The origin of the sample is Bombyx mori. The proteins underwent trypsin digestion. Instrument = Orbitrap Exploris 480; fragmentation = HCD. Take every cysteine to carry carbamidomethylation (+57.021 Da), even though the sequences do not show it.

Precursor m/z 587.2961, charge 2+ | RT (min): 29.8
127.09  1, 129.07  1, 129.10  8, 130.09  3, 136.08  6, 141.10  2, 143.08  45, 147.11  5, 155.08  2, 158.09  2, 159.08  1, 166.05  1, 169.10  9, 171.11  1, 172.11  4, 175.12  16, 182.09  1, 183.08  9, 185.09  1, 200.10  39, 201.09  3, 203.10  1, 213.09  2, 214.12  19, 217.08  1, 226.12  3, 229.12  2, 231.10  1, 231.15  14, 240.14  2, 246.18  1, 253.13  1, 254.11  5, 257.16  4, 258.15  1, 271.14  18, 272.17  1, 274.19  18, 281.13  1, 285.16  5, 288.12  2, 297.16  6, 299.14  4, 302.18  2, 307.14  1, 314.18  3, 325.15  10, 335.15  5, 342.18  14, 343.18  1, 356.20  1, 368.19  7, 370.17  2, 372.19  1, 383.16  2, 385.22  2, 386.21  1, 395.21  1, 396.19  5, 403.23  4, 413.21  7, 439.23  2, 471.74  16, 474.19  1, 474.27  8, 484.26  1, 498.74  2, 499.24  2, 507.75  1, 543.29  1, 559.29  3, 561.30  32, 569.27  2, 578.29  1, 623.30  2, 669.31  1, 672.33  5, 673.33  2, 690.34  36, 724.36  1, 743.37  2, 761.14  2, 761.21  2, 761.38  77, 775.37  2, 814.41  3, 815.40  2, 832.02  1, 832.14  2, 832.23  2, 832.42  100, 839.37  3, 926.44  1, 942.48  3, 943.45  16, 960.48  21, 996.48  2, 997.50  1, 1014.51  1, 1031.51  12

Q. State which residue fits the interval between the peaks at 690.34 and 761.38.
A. The match is alanine (A): gap 71.04, residue mass 71.04.

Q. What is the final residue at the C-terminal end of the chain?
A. Arginine [R].

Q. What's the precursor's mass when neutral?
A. 1172.578 Da = 2 × (m/z − 1.00728).

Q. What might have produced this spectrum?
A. AAAQAAESAEVR
P(correct): 0.99

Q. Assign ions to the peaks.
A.
- 175.12: y1
- 274.19: y2
- 403.23: y3
- 474.27: y4
- 561.30: y5
- 690.34: y6
- 761.38: y7
- 832.42: y8
- 960.48: y9
- 1031.51: y10
- 143.08: b2
- 214.12: b3
- 342.18: b4
- 413.21: b5
- 484.26: b6
- 158.09: y1-NH3
- 257.16: y2-NH3
- 385.22: y3-H2O
- 543.29: y5-H2O
- 672.33: y6-H2O
- 743.37: y7-H2O
- 372.19: y7-H2O^2
- 814.41: y8-H2O
- 943.45: y9-NH3
- 471.74: y9-H2O^2
- 507.75: y10-NH3^2
- 325.15: b4-NH3
- 396.19: b5-NH3
- 314.18: a4
- 578.29: parent-H2O^2
- 159.08: int SA
- 172.11: int AQ-CO
- 183.08: int AE-H2O
- 200.10: int AQ
- 201.09: int AE
- 217.08: int ES
- 229.12: int EV
- 271.14: int AAQ
- 288.12: int AES

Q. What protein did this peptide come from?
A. Talin-1 (A0A8R2M506), residues 2809 to 2820; number of other genes with the same peptide: 10.

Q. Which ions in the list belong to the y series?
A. y1, y2, y3, y4, y5, y6, y7, y8, y9 and y10.